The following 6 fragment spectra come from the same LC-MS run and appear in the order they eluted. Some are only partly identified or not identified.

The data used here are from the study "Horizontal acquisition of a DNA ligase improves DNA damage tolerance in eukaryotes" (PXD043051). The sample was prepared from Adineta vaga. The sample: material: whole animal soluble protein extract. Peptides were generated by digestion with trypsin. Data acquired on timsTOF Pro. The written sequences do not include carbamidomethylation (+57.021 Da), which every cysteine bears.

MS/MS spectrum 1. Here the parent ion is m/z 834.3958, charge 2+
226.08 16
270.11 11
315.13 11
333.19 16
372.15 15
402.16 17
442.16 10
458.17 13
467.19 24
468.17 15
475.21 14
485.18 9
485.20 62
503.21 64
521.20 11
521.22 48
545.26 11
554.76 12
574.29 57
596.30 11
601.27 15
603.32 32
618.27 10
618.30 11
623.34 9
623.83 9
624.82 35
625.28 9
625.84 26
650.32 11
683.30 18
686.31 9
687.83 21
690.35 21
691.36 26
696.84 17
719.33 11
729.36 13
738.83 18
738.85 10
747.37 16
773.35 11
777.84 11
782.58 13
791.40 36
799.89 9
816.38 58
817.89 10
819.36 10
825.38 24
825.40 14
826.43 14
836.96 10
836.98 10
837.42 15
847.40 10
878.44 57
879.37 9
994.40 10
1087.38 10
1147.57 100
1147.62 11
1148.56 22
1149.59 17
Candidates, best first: unassigned

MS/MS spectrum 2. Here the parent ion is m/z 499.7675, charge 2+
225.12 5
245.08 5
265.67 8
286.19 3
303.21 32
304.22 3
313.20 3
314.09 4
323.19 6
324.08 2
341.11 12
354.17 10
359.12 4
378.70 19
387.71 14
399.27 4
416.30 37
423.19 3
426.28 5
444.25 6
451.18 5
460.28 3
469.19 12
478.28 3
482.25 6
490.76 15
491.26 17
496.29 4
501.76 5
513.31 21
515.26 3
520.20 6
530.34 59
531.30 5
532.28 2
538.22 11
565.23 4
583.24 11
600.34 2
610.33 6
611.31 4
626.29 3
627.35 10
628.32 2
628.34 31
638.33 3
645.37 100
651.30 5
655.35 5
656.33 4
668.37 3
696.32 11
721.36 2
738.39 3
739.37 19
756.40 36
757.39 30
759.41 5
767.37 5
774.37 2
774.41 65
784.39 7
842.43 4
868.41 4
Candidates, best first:
* (-17.03)-QIENDIRK (prob. 55%)
* (-17.03)-QIEDNIRK (prob. 25%)
Matched peaks (first sequence): 645.37 y5; 774.41 y6; 416.30 y3; 756.40 y6-H2O; 303.21 y2; 628.34 y5-NH3; 757.39 y6-NH3; 513.31 y4-H2O; 378.70 y6-H2O 2+; 491.26 prec-H2O 2+ iso1; 490.76 prec-H2O 2+; 387.71 y6 2+; 341.11 int END-H2O; 696.32 b6; 583.24 b5; 354.17 b3; 627.35 y5-H2O; 323.19 y5 2+; 444.25 y7 2+; 225.12 b2; 451.18 b4-NH3; 359.12 int END; 399.27 y3-NH3; 565.23 b5-H2O; 286.19 y2-NH3

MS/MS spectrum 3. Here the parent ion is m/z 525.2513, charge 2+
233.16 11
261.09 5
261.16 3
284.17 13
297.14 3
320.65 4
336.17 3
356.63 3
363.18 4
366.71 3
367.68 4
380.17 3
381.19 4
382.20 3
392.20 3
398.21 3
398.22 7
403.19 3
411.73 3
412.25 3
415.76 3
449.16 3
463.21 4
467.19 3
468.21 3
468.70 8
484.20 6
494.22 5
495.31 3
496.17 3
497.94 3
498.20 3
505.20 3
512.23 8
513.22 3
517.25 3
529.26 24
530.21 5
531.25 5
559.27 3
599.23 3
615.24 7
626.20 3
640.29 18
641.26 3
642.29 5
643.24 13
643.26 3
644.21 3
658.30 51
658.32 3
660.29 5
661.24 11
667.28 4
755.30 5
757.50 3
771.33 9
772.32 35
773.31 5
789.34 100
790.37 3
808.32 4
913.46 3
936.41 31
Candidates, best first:
* LFMEMNHK (prob. 95%)
Molecular formula: C46H72N12O12S2; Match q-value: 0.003; Order not shown by the fragments: H7-K8
Matched peaks: 789.34 y6; 658.30 y5; 772.32 y6-NH3; 936.41 y7; 529.26 y4; 640.29 y5-H2O; 284.17 y2; 233.16 a2; 771.33 y6-H2O; 468.70 y7 2+; 512.23 y4-NH3; 398.22 y3; 261.09 int ME; 381.19 y3-NH3; 320.65 y5-H2O 2+; 392.20 b3; 261.16 b2; 641.26 y5-NH3

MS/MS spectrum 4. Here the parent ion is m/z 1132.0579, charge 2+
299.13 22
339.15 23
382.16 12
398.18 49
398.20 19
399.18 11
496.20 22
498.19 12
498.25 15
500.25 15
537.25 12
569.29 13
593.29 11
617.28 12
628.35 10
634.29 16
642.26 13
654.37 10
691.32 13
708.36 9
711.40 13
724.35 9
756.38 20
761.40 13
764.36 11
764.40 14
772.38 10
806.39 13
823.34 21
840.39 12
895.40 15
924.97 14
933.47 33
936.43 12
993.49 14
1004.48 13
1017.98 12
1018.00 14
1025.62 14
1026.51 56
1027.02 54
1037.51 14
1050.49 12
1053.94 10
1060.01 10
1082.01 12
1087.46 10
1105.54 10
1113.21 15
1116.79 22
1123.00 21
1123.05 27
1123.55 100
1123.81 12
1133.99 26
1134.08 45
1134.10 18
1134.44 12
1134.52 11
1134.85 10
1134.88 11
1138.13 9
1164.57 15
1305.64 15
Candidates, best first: unassigned

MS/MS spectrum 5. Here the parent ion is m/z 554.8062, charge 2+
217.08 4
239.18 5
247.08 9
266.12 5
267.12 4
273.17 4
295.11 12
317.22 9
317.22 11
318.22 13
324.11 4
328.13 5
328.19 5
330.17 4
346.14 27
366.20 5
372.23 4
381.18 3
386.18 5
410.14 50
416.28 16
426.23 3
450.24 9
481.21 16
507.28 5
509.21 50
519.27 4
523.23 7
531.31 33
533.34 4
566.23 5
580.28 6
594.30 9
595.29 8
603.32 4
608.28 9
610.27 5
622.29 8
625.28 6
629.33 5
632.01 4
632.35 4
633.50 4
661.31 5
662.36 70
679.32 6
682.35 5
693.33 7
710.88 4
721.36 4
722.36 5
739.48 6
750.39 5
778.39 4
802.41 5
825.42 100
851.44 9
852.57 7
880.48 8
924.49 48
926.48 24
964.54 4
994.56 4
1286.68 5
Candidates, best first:
* ALVYMDVIGK (prob. 95%)
Molecular formula: C51H85N11O14S; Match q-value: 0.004; Order not shown by the fragments: A1-L2, I8-K10
Matched peaks: 825.42 y7; 662.36 y6; 509.21 int VYMD; 410.14 int YMD; 924.49 y8; 531.31 y5; 346.14 int MDV; 416.28 y4; 317.22 y3; 693.33 b6

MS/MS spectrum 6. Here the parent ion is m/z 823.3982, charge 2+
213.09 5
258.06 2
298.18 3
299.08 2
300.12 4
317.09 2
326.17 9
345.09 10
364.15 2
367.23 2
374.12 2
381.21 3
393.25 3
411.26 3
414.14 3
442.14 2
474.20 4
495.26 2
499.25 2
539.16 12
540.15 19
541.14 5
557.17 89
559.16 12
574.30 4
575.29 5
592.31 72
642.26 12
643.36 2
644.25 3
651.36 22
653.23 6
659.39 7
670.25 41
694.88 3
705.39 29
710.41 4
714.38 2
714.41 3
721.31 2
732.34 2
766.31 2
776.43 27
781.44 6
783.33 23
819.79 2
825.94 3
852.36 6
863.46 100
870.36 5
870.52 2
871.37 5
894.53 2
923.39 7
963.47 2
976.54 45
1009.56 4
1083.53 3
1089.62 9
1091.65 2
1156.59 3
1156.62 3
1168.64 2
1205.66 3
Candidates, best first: none found